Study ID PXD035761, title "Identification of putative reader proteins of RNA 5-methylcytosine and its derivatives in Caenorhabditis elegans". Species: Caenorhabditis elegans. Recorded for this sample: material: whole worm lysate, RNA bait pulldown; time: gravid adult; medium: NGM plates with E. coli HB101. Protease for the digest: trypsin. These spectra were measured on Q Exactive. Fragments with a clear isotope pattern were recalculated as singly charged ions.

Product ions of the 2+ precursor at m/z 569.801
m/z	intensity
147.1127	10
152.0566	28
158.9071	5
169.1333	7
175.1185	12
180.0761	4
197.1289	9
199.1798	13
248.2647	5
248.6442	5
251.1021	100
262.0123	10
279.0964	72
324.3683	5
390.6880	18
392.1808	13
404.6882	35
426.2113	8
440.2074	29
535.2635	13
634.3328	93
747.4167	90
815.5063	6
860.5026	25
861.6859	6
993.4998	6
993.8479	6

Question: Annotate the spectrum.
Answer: {"y1": 175.1185, "a2": 251.1021, "b2": 279.0964, "b3": 392.1808, "y4": 535.2635, "y5": 634.3328, "y6": 747.4167, "y7": 860.5026}

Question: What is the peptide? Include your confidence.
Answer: DYIIVTC[Carbamidomethyl]VR
Conf.: very high, 99%

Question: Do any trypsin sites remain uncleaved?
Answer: It has none.

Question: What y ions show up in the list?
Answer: y1, y4, y5, y6 and y7.

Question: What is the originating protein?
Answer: Regulator of nonsense transcripts 1 (smg-2, O76512), residues 809 to 817.